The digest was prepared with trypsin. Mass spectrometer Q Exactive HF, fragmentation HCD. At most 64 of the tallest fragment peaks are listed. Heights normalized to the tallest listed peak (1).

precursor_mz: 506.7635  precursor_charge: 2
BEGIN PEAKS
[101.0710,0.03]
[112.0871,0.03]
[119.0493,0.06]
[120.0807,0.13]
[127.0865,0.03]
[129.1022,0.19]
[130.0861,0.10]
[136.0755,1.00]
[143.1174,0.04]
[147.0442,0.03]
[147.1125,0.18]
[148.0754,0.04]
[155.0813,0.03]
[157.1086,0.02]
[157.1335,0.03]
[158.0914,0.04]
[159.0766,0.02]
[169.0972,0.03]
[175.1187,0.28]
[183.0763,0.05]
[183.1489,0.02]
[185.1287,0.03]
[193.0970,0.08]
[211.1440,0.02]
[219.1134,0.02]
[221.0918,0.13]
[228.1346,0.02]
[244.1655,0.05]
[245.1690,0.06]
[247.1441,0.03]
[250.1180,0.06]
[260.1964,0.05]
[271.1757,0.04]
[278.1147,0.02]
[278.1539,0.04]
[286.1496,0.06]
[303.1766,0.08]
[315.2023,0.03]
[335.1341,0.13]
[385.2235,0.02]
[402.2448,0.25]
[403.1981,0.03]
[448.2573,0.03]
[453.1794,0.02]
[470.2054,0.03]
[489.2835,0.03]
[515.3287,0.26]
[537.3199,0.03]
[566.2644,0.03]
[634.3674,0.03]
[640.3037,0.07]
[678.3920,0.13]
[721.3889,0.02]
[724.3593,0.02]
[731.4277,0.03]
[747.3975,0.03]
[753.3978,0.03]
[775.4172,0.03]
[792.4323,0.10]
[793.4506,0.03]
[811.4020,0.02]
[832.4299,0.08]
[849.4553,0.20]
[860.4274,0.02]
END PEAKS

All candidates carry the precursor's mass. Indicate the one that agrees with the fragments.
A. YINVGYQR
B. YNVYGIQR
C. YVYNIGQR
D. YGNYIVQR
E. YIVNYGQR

(D)

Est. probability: 99%
Ions assigned:
imm. Q: 101.0710
imm. R-NH3: 112.0871
imm. Y: 136.0755
y1-H2O: 157.1086
y1-NH3: 158.0914
y1: 175.1187
a2: 193.0970
b2: 221.0918
int. VQ: 228.1346
int. NY-CO: 250.1180
int. NY: 278.1147
y2-NH3: 286.1496
y2: 303.1766
b3: 335.1341
y3: 402.2448
y4: 515.3287
y5: 678.3920
y6: 792.4323
y7-NH3: 832.4299
y7: 849.4553